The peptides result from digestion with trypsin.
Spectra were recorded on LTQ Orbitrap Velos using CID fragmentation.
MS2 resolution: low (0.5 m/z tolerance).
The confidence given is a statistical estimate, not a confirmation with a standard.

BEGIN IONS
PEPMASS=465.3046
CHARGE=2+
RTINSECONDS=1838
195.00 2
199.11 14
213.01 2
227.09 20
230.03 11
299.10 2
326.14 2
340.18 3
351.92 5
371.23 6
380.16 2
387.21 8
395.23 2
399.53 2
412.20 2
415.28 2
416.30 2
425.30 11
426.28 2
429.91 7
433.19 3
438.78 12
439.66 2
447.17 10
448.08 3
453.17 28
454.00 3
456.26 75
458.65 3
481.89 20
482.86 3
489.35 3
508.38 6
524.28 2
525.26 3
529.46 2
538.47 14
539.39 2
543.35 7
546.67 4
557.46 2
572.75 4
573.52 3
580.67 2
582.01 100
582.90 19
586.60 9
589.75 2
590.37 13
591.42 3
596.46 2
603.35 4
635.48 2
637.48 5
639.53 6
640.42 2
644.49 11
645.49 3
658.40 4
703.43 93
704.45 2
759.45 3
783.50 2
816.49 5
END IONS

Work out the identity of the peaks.
489.35 y4
590.37 y5 +T
703.43 y6 +I
816.49 y7 +I
227.09 b2 +II
340.18 b3 +I
371.23 y3-NH3
637.48 b6-H2O
199.11 a2
456.26 precursor-H2O²⁺
591.42 y5 13C
704.45 y6 13C

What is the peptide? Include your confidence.
IIITTIQK, high

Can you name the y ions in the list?
y4, y5, y6 and y7.

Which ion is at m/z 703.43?
Identity of m/z 703.43: y6 - the last 6 residues (ITTIQK), charge 1+.

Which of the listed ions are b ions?
b2 and b3.

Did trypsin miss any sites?
Missed cleavages: none.